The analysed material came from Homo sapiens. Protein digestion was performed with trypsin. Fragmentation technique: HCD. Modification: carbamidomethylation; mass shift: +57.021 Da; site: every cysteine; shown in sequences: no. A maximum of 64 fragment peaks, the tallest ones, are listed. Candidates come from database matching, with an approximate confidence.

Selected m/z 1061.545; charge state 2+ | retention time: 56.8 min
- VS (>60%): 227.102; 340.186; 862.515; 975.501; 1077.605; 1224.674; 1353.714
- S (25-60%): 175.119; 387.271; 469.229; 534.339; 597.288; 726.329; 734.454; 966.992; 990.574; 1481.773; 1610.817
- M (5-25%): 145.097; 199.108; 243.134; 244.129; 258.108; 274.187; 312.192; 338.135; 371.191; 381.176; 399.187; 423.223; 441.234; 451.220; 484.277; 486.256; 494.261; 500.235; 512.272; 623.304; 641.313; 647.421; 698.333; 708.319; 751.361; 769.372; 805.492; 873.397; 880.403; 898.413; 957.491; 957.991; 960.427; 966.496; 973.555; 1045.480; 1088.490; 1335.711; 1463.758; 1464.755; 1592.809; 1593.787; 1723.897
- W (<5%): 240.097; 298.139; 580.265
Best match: TAPELEQEFSQGASLFLVR (99%)
Modified residues: none | Cleavages seen: 16 of 18 | Species: Homo sapiens | Observed mass: 2121.075 Da | Residues whose order the peaks leave open: T1-A2, P3-E4
Peak annotations:
175.12  y1
274.19  y2
387.27  y3
534.34  y4
647.42  y5
734.45  y6
805.49  y7
862.52  y8
990.57  y9
1077.61  y10
1224.67  y11
1353.71  y12
1481.77  y13
1610.82  y14
1723.90  y15
975.50  y17++
399.19  b4
512.27  b5
641.31  b6
769.37  b7
898.41  b8
1045.48  b9
1335.71  y12-H2O
1463.76  y13-H2O
1464.76  y13-NH3
1592.81  y14-H2O
1593.79  y14-NH3
966.50  y17-H2O++
966.99  y17-NH3++
381.18  b4-H2O
494.26  b5-H2O
623.30  b6-H2O
751.36  b7-H2O
880.40  b8-H2O
145.10  a2
371.19  a4
484.28  a5
199.11  internal PE-CO
227.10  internal PE
240.10  internal EQ-H2O
243.13  internal EL
258.11  internal EQ
298.14  internal APE
340.19  internal PEL
469.23  internal PELE
500.24  internal ELEQ
597.29  internal PELEQ
726.33  internal PELEQE